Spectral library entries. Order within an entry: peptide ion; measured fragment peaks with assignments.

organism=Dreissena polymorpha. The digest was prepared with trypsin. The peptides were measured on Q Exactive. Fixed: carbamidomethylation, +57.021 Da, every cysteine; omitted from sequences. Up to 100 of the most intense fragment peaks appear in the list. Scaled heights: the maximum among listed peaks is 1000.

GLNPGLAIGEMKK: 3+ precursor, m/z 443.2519
```
peak_mz=102.06; int=66; ion=immonium E
peak_mz=105.92; int=20
peak_mz=110.07; int=28
peak_mz=112.09; int=20
peak_mz=120.08; int=23
peak_mz=127.09; int=37
peak_mz=129.10; int=471; ion=y1-H2O
peak_mz=130.09; int=91; ion=y1-NH3
peak_mz=136.08; int=18
peak_mz=143.12; int=1000; ion=a2
peak_mz=147.11; int=178; ion=y1
peak_mz=155.08; int=269
peak_mz=157.13; int=824
peak_mz=171.11; int=236; ion=b2
peak_mz=173.13; int=24
peak_mz=175.12; int=21
peak_mz=183.15; int=20
peak_mz=185.13; int=476
peak_mz=187.07; int=30
peak_mz=195.08; int=32
peak_mz=199.18; int=61
peak_mz=201.09; int=38
peak_mz=201.12; int=21
peak_mz=212.10; int=106
peak_mz=213.12; int=99
peak_mz=242.15; int=113; ion=int. GLA
peak_mz=244.16; int=20
peak_mz=252.10; int=40
peak_mz=253.78; int=22
peak_mz=256.16; int=21
peak_mz=257.20; int=20; ion=y2-H2O
peak_mz=258.11; int=34
peak_mz=260.14; int=110
peak_mz=260.20; int=171
peak_mz=268.16; int=138; ion=int. PGL
peak_mz=269.12; int=36; ion=int. NPG
peak_mz=275.21; int=87; ion=y2
peak_mz=278.15; int=22
peak_mz=296.66; int=24; ion=y5++
peak_mz=300.16; int=89; ion=int. IGE
peak_mz=311.21; int=62
peak_mz=313.19; int=126
peak_mz=331.23; int=210
peak_mz=339.20; int=151; ion=int. PGLA
peak_mz=351.86; int=21
peak_mz=353.18; int=126
peak_mz=371.19; int=78; ion=int. AIGE
peak_mz=382.21; int=23; ion=b4
peak_mz=397.20; int=33
peak_mz=402.27; int=109
peak_mz=406.25; int=116; ion=y3
peak_mz=414.23; int=74
peak_mz=424.22; int=119
peak_mz=510.29; int=24
peak_mz=513.27; int=29
peak_mz=515.35; int=22
peak_mz=522.30; int=86; ion=y10++
peak_mz=535.29; int=23; ion=y4
peak_mz=555.31; int=32
peak_mz=572.38; int=305
peak_mz=592.31; int=272; ion=y5
peak_mz=683.41; int=131
peak_mz=701.42; int=566
peak_mz=705.39; int=157; ion=y6
peak_mz=772.45; int=456
peak_mz=776.43; int=235; ion=y7
peak_mz=889.52; int=79; ion=y8
peak_mz=946.54; int=163; ion=y9
```
Conf.: high

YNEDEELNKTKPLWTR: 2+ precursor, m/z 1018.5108
```
peak_mz=144.07; int=147
peak_mz=163.06; int=45
peak_mz=168.07; int=616
peak_mz=175.12; int=149; ion=y1
peak_mz=186.08; int=326
peak_mz=204.09; int=1000
peak_mz=214.36; int=42
peak_mz=214.38; int=151
peak_mz=257.90; int=42
peak_mz=278.11; int=54; ion=b2
peak_mz=366.14; int=51
peak_mz=380.15; int=82
peak_mz=407.16; int=47; ion=b3
peak_mz=450.75; int=45
peak_mz=672.38; int=397; ion=y5
peak_mz=757.91; int=63; ion=y12++
peak_mz=800.49; int=55; ion=y6
peak_mz=901.53; int=173; ion=y7
peak_mz=951.46; int=55
peak_mz=982.99; int=66
peak_mz=1009.99; int=86; ion=p-NH3++
peak_mz=1013.56; int=111
peak_mz=1029.61; int=143; ion=y8
peak_mz=1084.52; int=135
peak_mz=1143.66; int=197; ion=y9
peak_mz=1165.58; int=65
peak_mz=1256.74; int=75; ion=y10
```
Conf.: high

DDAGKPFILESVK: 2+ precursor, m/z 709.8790
```
peak_mz=101.07; int=56
peak_mz=102.06; int=83; ion=immonium E
peak_mz=104.05; int=41
peak_mz=110.07; int=211
peak_mz=115.09; int=17
peak_mz=120.08; int=470; ion=immonium F
peak_mz=127.09; int=47
peak_mz=129.07; int=17
peak_mz=129.10; int=1000; ion=y1-H2O
peak_mz=130.09; int=161; ion=y1-NH3
peak_mz=131.12; int=22
peak_mz=133.04; int=40
peak_mz=136.08; int=243
peak_mz=141.10; int=24
peak_mz=143.12; int=74
peak_mz=147.11; int=288; ion=y1
peak_mz=155.08; int=17
peak_mz=157.13; int=18
peak_mz=159.09; int=42
peak_mz=165.10; int=48
peak_mz=169.13; int=19
peak_mz=171.11; int=24
peak_mz=173.13; int=44
peak_mz=175.12; int=139
peak_mz=183.15; int=40
peak_mz=185.05; int=38
peak_mz=185.09; int=63
peak_mz=185.16; int=114
peak_mz=186.09; int=18
peak_mz=186.12; int=342
peak_mz=187.14; int=25
peak_mz=197.13; int=50
peak_mz=199.18; int=39
peak_mz=201.12; int=53
peak_mz=203.07; int=24; ion=a2
peak_mz=211.14; int=19
peak_mz=213.08; int=57
peak_mz=213.10; int=52
peak_mz=215.14; int=95
peak_mz=217.13; int=25
peak_mz=225.12; int=43
peak_mz=226.12; int=19
peak_mz=231.06; int=129; ion=b2
peak_mz=235.11; int=132
peak_mz=237.12; int=24
peak_mz=239.11; int=19
peak_mz=243.13; int=22
peak_mz=245.08; int=65
peak_mz=245.13; int=72
peak_mz=246.18; int=34; ion=y2
peak_mz=257.16; int=68; ion=int. AGK
peak_mz=262.14; int=21
peak_mz=263.10; int=21
peak_mz=267.11; int=42
peak_mz=272.09; int=18
peak_mz=275.08; int=17
peak_mz=275.21; int=19
peak_mz=294.18; int=49
peak_mz=302.10; int=48; ion=b3
peak_mz=304.13; int=24
peak_mz=312.15; int=21
peak_mz=328.11; int=92
peak_mz=328.16; int=19
peak_mz=333.21; int=82; ion=y3
peak_mz=340.15; int=38
peak_mz=348.17; int=17
peak_mz=358.17; int=36
peak_mz=358.21; int=74; ion=int. PFI
peak_mz=359.12; int=44; ion=b4
peak_mz=425.20; int=17
peak_mz=462.25; int=46; ion=y4
peak_mz=466.77; int=42; ion=y8++
peak_mz=471.29; int=44; ion=int. PFIL
peak_mz=527.32; int=23
peak_mz=575.34; int=71; ion=y5
peak_mz=591.32; int=92
peak_mz=594.85; int=17; ion=y11++
peak_mz=600.34; int=92; ion=int. PFILE
peak_mz=621.33; int=43
peak_mz=687.37; int=25; ion=int. PFILES
peak_mz=688.40; int=24
peak_mz=691.33; int=21
peak_mz=701.37; int=42; ion=p-NH3++
peak_mz=715.37; int=17
peak_mz=720.40; int=21
peak_mz=720.85; int=19
peak_mz=743.34; int=19
peak_mz=768.43; int=39
peak_mz=818.44; int=24
peak_mz=822.45; int=42
peak_mz=844.42; int=45; ion=b8
peak_mz=852.39; int=17
peak_mz=888.51; int=44
peak_mz=914.54; int=22; ion=y8-H2O
peak_mz=919.47; int=20
peak_mz=932.54; int=525; ion=y8
peak_mz=936.49; int=50
peak_mz=974.51; int=17
peak_mz=1096.52; int=22
peak_mz=1117.65; int=22; ion=y10
```
Conf.: high

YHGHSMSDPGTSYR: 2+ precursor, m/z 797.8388
```
peak_mz=110.07; int=98; ion=immonium H
peak_mz=129.10; int=38
peak_mz=166.06; int=31
peak_mz=167.09; int=36; ion=int. HG-CO
peak_mz=175.12; int=98; ion=y1
peak_mz=195.09; int=127; ion=int. HG
peak_mz=228.11; int=28
peak_mz=273.13; int=82; ion=a2
peak_mz=284.10; int=84
peak_mz=301.13; int=319; ion=b2
peak_mz=358.15; int=115; ion=b3
peak_mz=538.30; int=33
peak_mz=539.29; int=26
peak_mz=558.19; int=25
peak_mz=680.33; int=1000; ion=y6
peak_mz=680.47; int=33
peak_mz=716.31; int=32; ion=y13++
peak_mz=780.32; int=33
peak_mz=880.31; int=39
peak_mz=915.35; int=83; ion=b8
peak_mz=1013.42; int=31; ion=y9
peak_mz=1100.47; int=122; ion=y10
peak_mz=1237.51; int=34; ion=y11
peak_mz=1238.53; int=32
peak_mz=1294.54; int=111; ion=y12
```
Conf.: high

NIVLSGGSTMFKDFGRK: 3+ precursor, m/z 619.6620
```
peak_mz=129.10; int=381; ion=y1-H2O
peak_mz=130.09; int=92; ion=y1-NH3
peak_mz=133.04; int=53
peak_mz=136.08; int=323
peak_mz=141.10; int=113
peak_mz=143.12; int=68
peak_mz=147.11; int=174; ion=y1
peak_mz=155.12; int=154
peak_mz=159.09; int=166
peak_mz=170.06; int=51
peak_mz=173.06; int=49
peak_mz=173.13; int=84
peak_mz=175.12; int=198
peak_mz=183.11; int=162
peak_mz=183.15; int=107
peak_mz=185.16; int=181
peak_mz=187.09; int=47
peak_mz=187.14; int=471
peak_mz=199.18; int=65
peak_mz=200.14; int=1000; ion=a2
peak_mz=201.12; int=82
peak_mz=203.12; int=78
peak_mz=204.13; int=49
peak_mz=211.14; int=57
peak_mz=213.16; int=127
peak_mz=215.14; int=172
peak_mz=226.08; int=52
peak_mz=228.13; int=472; ion=b2
peak_mz=232.11; int=330
peak_mz=233.16; int=69
peak_mz=234.12; int=63
peak_mz=240.13; int=51
peak_mz=243.14; int=51
peak_mz=244.09; int=63
peak_mz=249.16; int=57
peak_mz=255.15; int=54
peak_mz=272.17; int=102
peak_mz=273.13; int=67
peak_mz=282.18; int=48
peak_mz=301.11; int=114
peak_mz=304.16; int=115
peak_mz=306.16; int=50
peak_mz=327.20; int=142; ion=b3
peak_mz=342.18; int=50
peak_mz=379.21; int=74
peak_mz=428.29; int=106
peak_mz=507.30; int=220; ion=y4
peak_mz=534.30; int=119
peak_mz=553.75; int=56
peak_mz=560.80; int=51
peak_mz=578.32; int=49
peak_mz=579.27; int=66
peak_mz=603.27; int=57
peak_mz=610.29; int=50
peak_mz=622.33; int=144; ion=y5
peak_mz=633.84; int=50
peak_mz=634.33; int=52
peak_mz=638.42; int=56
peak_mz=645.30; int=70
peak_mz=648.35; int=187
peak_mz=665.83; int=158; ion=y12++
peak_mz=692.36; int=98
peak_mz=692.87; int=72
peak_mz=701.84; int=65
peak_mz=709.35; int=302; ion=y13++
peak_mz=718.39; int=71
peak_mz=749.42; int=53
peak_mz=750.43; int=115; ion=y6
peak_mz=751.41; int=64
peak_mz=763.37; int=109
peak_mz=765.89; int=241; ion=y14++
peak_mz=767.33; int=63
peak_mz=807.40; int=64
peak_mz=815.42; int=215; ion=y15++
peak_mz=848.50; int=51
peak_mz=862.46; int=83
peak_mz=895.36; int=105
peak_mz=896.35; int=88
peak_mz=897.51; int=153; ion=y7
peak_mz=898.49; int=70
peak_mz=910.44; int=119
peak_mz=911.43; int=78
peak_mz=915.43; int=54
peak_mz=937.47; int=104
peak_mz=979.43; int=291
peak_mz=993.49; int=76
peak_mz=1007.46; int=72
peak_mz=1008.45; int=93
peak_mz=1009.49; int=110
peak_mz=1010.46; int=59
peak_mz=1024.48; int=372
peak_mz=1028.53; int=75; ion=y8
peak_mz=1100.54; int=47
peak_mz=1101.54; int=51
peak_mz=1106.51; int=70
peak_mz=1119.59; int=53
peak_mz=1120.59; int=69
peak_mz=1129.58; int=81; ion=y9
peak_mz=1330.67; int=50; ion=y12
peak_mz=1417.69; int=127; ion=y13
```
Conf.: high